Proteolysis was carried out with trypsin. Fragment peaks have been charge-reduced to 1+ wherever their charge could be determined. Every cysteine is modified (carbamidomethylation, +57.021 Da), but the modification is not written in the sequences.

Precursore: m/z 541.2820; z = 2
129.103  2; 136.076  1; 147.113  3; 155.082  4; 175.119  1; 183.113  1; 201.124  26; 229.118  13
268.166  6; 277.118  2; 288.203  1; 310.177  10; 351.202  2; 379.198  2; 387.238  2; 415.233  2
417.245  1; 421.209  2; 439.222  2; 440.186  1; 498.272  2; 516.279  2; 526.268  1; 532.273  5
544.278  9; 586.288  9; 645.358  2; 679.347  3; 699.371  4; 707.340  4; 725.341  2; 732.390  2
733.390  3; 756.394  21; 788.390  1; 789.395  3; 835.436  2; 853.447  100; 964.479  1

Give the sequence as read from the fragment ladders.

The neutral mass is 1080.549 Da for the 2+ precursor at m/z 541.2820.

y-ion ladder, read starting at the C-terminus, from H2O plus a proton (19.018):
y1 147.113: +128.095 = K
y2 310.177: +163.064 = Y
y3 439.222: +129.045 = E
y4 586.288: +147.066 = F
y5 699.371: +113.083 = L/I
y6 756.394: +57.023 = G
y7 853.447: +97.053 = P
Taking the last y ion from MH+ leaves 228.11 = possibly D + L/I, or E + V, or M + P (order not shown)

Sequence with mass gaps: [gap 228.11]PGLFEYK. L is written for L/I.

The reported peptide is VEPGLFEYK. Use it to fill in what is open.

VE accounts for the 228.11 gap (calc. 228.111).
Total: 1080.549 Da calculated, 1080.549 Da from the precursor.

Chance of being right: 99%
Peaks accounted for: 147.113 y_1+, 310.177 y_2+, 439.222 y_3+, 586.288 y_4+, 699.371 y_5+, 756.394 y_6+, 853.447 y_7+, 229.118 b_2+, 129.103 y_1-H2O+, 421.209 y_3-H2O+, 835.436 y_7-H2O+, 964.479 y_8-H2O+, 201.124 a_2+, 532.273 prec-H2O++, 155.082 internal PG, 268.166 internal PGL, 277.118 internal FE, 415.233 internal PGLF, 544.278 internal PGLFE, 707.340 internal PGLFEY, 136.076 imm Y